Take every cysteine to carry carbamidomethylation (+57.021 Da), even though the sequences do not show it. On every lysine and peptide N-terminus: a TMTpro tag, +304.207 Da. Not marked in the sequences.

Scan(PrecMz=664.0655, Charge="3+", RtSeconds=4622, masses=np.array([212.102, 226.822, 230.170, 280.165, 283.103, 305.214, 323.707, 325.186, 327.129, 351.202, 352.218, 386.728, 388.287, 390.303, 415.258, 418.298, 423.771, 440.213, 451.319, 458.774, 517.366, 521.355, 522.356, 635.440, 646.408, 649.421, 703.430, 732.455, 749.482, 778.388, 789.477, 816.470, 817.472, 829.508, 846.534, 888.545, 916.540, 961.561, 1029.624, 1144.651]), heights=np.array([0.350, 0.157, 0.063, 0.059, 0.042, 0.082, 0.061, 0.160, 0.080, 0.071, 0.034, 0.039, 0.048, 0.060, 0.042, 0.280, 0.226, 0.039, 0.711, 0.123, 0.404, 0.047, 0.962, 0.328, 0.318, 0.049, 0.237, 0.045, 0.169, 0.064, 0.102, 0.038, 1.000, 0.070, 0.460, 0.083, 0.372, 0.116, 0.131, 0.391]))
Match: LVEGNVLDPNLAK
Confidence: 99%
Chemical formula: C77[13C]14H154N18[15N]4O26
Monoisotopic mass: 1989.1756 Da
Mass error: -0.5 ppm
From protein: Methyltransferase (Bd0975, Q6MP88)
Protein positions: 113-125
Protein's organism: Bdellovibrio bacteriovorus
Residues whose order the peaks leave open: none
Assigned peaks: int. PN at 212.10, tag ion at 305.21, int. PNL at 325.19, int. DPN at 327.13, a1 at 390.30, y5-NH3²⁺ at 415.26, b1 at 418.30, y5²⁺ at 423.77, int. LDPN at 440.21, y1 at 451.32, b2 at 517.37, y2 at 522.36, y3 at 635.44, b3 at 646.41, b4 at 703.43, y4-NH3 at 732.46, y4 at 749.48, a5 at 789.48, b5 at 817.47, y5-NH3 at 829.51, y5 at 846.53, a6 at 888.55, b6 at 916.54, y6 at 961.56, b7 at 1029.62, b8 at 1144.65

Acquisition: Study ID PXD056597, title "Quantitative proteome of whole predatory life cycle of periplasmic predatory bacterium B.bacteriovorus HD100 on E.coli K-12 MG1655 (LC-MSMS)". The analysed material came from Bdellovibrio bacteriovorus HD100. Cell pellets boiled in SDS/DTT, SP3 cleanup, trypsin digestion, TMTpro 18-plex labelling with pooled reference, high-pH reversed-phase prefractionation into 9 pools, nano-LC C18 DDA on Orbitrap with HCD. Conditions of this sample: strain: HD100 and K-12 MG1655; material: cell pellet; genotype: wild type; medium: Ca/HEPES buffer. Protein cleavage by trypsin. Spectra were acquired on Orbitrap Fusion Lumos.